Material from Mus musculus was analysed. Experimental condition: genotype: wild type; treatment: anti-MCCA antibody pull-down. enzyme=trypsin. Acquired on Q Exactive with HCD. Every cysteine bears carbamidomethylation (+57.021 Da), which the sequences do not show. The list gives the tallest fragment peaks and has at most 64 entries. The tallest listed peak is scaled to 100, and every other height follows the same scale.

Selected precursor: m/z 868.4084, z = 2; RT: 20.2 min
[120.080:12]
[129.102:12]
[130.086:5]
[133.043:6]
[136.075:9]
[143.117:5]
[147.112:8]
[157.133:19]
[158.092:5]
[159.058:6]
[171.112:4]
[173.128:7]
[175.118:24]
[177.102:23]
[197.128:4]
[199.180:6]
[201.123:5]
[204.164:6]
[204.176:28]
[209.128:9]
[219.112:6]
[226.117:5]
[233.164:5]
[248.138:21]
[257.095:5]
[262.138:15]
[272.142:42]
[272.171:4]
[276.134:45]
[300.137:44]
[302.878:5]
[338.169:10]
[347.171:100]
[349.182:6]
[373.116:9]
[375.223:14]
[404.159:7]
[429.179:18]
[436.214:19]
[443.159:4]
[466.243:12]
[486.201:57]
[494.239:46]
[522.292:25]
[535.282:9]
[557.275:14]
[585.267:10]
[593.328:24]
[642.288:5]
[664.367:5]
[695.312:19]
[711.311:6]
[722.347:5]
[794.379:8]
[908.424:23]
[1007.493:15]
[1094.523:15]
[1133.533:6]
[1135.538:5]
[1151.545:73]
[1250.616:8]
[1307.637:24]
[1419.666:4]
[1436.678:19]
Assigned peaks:
- C(cam) immonium, 133.043
- y1-NH3, 158.092
- y1, 175.118
- a2, 272.142
- b2, 300.137
- y3, 349.182
- b3, 429.179
- y4, 436.214
- b4, 486.201
- y5, 535.282
- a5, 557.275
- b5, 585.267
- b6, 642.288
- y6, 695.312
- b7-H2O, 711.311
- y7, 794.379
- y8, 908.424
- y9, 1007.493
- y10, 1094.523
- y11-H2O, 1133.533
- y11, 1151.545
- y12, 1250.616
- y13, 1307.637
- y14, 1436.678
Peptide call: (+26)-LCEGVGSVNVCVSSSR 90%
Modified residues: an acetaldehyde adduct on the N-terminus
Error: -0.4 ppm
Bond coverage: 13 of 15
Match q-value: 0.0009
Order not shown by the fragments: L1-C2